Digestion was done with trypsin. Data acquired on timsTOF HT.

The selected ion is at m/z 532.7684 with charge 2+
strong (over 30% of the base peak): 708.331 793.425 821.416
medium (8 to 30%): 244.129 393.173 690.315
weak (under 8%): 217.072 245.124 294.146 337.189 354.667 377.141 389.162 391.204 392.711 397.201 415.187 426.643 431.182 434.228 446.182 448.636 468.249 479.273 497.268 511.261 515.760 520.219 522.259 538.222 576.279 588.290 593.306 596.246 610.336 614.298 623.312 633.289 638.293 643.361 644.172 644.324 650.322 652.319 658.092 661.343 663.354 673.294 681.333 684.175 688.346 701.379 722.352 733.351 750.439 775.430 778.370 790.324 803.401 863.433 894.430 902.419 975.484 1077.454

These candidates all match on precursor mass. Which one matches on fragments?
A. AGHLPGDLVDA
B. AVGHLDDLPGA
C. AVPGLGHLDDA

Candidate B, AVGHLDDLPGA. Number of matched b and y ions: 1 for A, 7 for B and 2 for C.

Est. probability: 98%
Peak annotations:
  244.129 y3
  354.667 b7++
  593.306 b6
  690.315 b7-H2O
  708.331 b7
  793.425 a8
  803.401 b8-H2O
  821.416 b8
  894.430 y9
  975.484 b10